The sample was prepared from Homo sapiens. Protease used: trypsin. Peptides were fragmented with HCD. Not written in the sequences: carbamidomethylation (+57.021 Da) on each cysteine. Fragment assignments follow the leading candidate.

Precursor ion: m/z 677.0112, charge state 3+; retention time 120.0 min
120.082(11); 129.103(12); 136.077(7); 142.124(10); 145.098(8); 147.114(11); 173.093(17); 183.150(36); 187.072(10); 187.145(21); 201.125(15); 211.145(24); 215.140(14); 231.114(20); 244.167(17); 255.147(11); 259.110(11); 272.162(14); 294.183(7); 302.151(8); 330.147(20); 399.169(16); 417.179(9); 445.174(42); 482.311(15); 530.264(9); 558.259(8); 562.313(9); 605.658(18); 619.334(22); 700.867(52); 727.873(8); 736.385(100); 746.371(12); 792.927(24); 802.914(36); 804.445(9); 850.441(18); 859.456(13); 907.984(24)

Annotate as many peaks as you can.
120.08 F immonium; 136.08 Y immonium; 183.15 int(PI-CO); 187.07 int(AD); 211.15 int(PI); 231.11 a(2); 255.15 y(2)-NH3; 259.11 b(2); 302.15 a(3); 330.15 b(3); 417.18 a(4); 445.17 b(4); 482.31 y(4); 530.26 a(5); 558.26 b(5); 562.31 y(9)²⁺; 619.33 y(10)²⁺; 700.87 y(11)²⁺; 727.87 y(12)-NH3²⁺; 736.39 y(12)²⁺; 792.93 y(13)²⁺; 804.45 y(7); 850.44 y(14)²⁺

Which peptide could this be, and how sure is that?
[Gln->pyro-Glu]-QFADIAYNYRHGQPIPR (99%)